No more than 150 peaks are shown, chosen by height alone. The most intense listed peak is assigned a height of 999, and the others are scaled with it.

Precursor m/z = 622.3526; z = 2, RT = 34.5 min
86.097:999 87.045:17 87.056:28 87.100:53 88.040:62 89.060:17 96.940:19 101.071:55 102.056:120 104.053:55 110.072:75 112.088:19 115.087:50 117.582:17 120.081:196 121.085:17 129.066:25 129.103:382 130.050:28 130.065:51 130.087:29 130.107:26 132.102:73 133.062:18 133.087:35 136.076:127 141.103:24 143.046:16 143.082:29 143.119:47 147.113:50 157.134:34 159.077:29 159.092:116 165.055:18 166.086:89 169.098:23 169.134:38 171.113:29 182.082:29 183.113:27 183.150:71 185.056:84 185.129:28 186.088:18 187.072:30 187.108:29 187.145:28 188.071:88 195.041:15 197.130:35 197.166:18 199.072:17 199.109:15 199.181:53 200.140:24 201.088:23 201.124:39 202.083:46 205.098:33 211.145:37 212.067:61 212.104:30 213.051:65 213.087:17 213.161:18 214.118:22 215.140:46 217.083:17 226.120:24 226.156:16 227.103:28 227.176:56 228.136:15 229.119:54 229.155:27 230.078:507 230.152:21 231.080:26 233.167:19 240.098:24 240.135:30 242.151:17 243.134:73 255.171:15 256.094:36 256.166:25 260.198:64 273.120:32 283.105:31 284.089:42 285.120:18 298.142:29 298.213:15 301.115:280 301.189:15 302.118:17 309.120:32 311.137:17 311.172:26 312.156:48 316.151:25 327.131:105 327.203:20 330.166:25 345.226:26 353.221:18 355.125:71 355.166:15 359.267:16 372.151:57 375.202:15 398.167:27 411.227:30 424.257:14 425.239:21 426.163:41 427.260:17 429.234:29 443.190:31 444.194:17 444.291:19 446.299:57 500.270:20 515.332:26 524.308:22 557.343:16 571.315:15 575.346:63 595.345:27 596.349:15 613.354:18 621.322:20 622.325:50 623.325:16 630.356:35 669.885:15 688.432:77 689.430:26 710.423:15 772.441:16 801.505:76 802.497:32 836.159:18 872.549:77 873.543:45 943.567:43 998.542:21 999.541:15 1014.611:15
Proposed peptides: {"DNAAAIIESVIK": "high, 99%"}
Theoretical neutral mass: 1242.6820 Da | Precursor mass error: +7.0 ppm | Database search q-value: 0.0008 | From protein: Large ribosomal subunit protein uL1 (rplA, A0A0K2G9K8) | Organism: Nitrospira moscoviensis | Observed mass: 1242.691 Da | Termini: one end was not made by the enzyme | Order not shown by the fragments: D1-N2
Annotation: y1 (147.113), y2 (260.198), y3 (359.267), y4 (446.299), y5 (575.346), y6 (688.432), y7 (801.505), y8 (872.549), y10 (1014.611), b2 (230.078), b3 (301.115), b4 (372.151), b5 (443.190), y1-H2O (129.103), y1-NH3 (130.087), b2-H2O (212.067), b2-NH3 (213.051), b3-H2O (283.105), b3-NH3 (284.089), b4-NH3 (355.125), b5-NH3 (426.163), a1 (88.040), a2 (202.083), a3 (273.120), prec-H2O²⁺ (613.354), internal AA-CO (115.087), internal AA (143.082), internal AI-CO (157.134), internal SV-H2O (169.098), internal AI (185.129), internal NA (186.088), internal SV (187.108), internal ES-H2O (199.072), internal II-CO (199.181), internal VI (213.161), internal AAA (214.118), internal IE-CO (215.140), internal ES (217.083), internal II (227.176), internal IE (243.134), internal AAI (256.166), internal ESV-H2O (298.142), internal AII (298.213), internal IES-H2O (312.156), internal ESV (316.151), internal AAAI (327.203), internal IES (330.166), internal IESV (429.234), immonium L/I (86.097), immonium N (87.056), immonium E (102.056), immonium L/I isotope (87.100), b2 isotope (231.080), b3 isotope (302.118), b5 isotope (444.194), y6 isotope (689.430)

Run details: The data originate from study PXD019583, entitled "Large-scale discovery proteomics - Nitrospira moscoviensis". Sample source (organism): Nitrospira moscoviensis. Recorded for this sample: strain: M-1; genome: NZ_CP011801.1; material: cells; medium: NOB mineral salts medium with nitrite; setting: membrane bioreactor, steady state; extract: membrane protein fraction (DDM solubilised). Proteins were digested with chymotrypsin. Spectra were acquired on Q Exactive.